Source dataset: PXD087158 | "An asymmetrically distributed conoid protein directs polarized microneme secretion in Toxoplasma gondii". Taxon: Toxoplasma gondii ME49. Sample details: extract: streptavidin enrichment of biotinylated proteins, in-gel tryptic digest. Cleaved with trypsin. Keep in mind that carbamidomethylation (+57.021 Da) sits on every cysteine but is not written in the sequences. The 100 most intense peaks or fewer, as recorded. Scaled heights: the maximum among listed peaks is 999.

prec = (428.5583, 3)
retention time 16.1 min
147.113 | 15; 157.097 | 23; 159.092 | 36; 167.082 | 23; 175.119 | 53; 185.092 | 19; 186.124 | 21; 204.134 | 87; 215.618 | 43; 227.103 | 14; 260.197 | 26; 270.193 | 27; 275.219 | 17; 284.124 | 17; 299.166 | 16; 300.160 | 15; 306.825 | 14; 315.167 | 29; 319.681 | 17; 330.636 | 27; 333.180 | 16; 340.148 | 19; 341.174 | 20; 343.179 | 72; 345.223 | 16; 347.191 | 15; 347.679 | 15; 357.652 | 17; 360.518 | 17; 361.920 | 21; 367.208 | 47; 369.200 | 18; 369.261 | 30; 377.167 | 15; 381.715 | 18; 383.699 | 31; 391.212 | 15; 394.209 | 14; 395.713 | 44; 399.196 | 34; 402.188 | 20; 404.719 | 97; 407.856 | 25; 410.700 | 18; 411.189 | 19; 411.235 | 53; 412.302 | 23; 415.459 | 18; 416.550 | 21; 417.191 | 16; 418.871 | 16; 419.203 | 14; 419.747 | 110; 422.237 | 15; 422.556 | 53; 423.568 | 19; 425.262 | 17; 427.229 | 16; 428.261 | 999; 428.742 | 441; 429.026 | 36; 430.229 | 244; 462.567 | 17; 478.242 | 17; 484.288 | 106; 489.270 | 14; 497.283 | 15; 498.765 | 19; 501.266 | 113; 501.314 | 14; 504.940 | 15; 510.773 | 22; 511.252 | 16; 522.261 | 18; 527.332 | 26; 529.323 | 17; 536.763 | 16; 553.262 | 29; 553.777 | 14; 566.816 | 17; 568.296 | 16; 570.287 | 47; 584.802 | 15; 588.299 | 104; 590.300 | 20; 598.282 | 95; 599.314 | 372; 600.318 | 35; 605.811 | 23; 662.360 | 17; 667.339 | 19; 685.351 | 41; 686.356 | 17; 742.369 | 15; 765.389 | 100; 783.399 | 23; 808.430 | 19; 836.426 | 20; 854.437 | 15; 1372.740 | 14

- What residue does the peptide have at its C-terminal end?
  The residue is lysine (K).

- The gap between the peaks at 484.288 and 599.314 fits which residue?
  Difference 115.026, in line with aspartate (D) (residue mass 115.027).

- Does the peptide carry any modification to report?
  No reportable modification.

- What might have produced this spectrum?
  RLVDDPSAPEGK (firm, 99%)

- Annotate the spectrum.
  599.314 b5 | 430.229 y4 | 501.266 y5 | 484.288 b4 | 588.299 y6 | 765.389 b7-H2O | 204.134 y2 | 343.179 y7++ | 422.556 parent-H2O+++ | 570.287 y6-H2O | 215.618 y4++ | 685.351 y7 | 600.318 b5 M+1 | 369.261 b3 | 315.167 y3-H2O | 270.193 b2 | 157.097 PS-CO internal | 167.082 PS-H2O internal | 783.399 b7 | 186.124 y2-H2O | 836.426 b8-H2O | 185.092 PS internal | 667.339 y7-H2O | 284.124 PEG internal | 686.356 y7 M+1 | 333.180 y3 | 854.437 b8 | 300.160 b5++ | 147.113 y1 | 227.103 PE internal

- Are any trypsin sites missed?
  1, namely after R1.

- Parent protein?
  D-3-phosphoglycerate dehydrogenase (TGME49_239820, A0A125YMY9), residues 548 to 559.

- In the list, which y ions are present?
  y1, y2, y3, y4, y5, y6 and y7.

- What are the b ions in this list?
  b2, b3, b4, b5, b7 and b8.